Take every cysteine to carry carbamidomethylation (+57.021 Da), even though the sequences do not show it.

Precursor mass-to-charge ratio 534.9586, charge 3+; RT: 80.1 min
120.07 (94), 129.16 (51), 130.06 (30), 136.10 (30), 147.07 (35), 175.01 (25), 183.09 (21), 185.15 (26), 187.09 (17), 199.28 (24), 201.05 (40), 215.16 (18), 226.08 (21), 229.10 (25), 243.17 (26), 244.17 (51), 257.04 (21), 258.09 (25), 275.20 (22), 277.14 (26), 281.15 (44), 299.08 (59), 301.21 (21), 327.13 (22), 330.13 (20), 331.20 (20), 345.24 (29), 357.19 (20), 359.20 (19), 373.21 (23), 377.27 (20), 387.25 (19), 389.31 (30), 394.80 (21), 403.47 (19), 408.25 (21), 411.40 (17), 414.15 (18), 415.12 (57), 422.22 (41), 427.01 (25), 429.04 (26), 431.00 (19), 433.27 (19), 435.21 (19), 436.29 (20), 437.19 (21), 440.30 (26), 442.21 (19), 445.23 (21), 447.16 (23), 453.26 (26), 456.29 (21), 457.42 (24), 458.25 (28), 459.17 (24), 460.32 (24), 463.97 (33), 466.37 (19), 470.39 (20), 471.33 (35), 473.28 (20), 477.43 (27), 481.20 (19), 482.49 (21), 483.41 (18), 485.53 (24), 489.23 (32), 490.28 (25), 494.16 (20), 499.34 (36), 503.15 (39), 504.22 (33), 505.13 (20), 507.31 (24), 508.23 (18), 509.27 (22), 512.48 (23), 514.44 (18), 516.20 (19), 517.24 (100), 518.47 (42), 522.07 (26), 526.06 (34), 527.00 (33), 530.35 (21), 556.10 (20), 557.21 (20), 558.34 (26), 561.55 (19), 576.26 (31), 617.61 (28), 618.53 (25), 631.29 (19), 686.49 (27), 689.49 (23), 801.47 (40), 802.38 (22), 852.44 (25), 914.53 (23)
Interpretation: EAFEVLLDDIITPK (confidence 99%)
Modifications: none
Calculated monoisotopic mass: 1601.8552 Da
From protein: Poly [ADP-ribose] polymerase (A0A913YTP7)
Protein positions: 397-410
Organism: Exaiptasia diaphana
Stretches of unproven order: E1-A2, F3-V5
Annotated peaks:
immonium F 120.07
y1-H2O 129.16
y1 147.07
b2-H2O 183.09
b2 201.05
y2 244.17
b3-H2O 330.13
y3 345.24
y4-H2O 440.30
y4 458.25
y9++ 514.44
b9++ 517.24
b5 576.26
y6 686.49
y7 801.47
y8 914.53

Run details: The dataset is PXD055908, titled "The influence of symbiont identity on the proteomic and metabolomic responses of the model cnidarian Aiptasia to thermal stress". The sample is from Exaiptasia diaphana. Sample conditions: material: host tissue fraction (symbionts removed). Cleaved with trypsin. Instrument: Orbitrap Fusion Lumos, HCD. Low-resolution MS/MS; allow 0.5 m/z on fragment masses.